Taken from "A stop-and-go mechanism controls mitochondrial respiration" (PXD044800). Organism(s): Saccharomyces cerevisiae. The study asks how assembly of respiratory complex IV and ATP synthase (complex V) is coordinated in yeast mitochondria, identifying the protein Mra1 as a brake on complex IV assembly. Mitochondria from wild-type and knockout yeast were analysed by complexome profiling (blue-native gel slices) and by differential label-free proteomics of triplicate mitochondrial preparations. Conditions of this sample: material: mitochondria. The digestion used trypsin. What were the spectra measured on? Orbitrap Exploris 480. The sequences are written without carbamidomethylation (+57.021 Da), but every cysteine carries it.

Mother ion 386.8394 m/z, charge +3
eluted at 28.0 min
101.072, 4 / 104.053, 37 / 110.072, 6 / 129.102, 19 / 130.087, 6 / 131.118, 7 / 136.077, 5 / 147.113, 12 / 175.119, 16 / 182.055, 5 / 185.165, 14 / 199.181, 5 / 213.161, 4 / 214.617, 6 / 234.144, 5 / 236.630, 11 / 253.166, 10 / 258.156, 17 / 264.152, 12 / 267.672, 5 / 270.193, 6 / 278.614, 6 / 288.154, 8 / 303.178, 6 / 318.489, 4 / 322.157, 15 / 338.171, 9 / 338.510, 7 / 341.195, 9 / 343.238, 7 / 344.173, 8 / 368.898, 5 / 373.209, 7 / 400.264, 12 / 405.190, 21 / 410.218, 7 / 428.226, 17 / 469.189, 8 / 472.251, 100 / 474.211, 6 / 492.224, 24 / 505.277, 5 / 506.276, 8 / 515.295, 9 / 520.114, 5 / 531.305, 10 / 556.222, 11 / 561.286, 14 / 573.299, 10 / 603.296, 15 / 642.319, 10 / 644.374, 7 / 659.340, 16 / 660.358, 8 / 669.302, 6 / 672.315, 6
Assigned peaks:
175.119 → y1
322.157 → y2
469.189 → y3
556.222 → y4
278.614 → y4^2
270.193 → b2
472.251 → b4
236.630 → b4^2
603.296 → b5
258.156 → y2-CH4SO
405.190 → y3-CH4SO
492.224 → y4-CH4SO
253.166 → b2-NH3
672.315 → b6-H2O
104.053 → Imm-M
Possible peptides:
1) IRSDMSM(+15.99)M(+15.99)R (prob. 0.99)
Formula: C43H79N15O16S3; Calculated mass: 1157.4991 Da; Taxon: Saccharomyces cerevisiae; Observed mass: 1157.496 Da; Order not fixed by the main ion series: I1-R2, S3-D4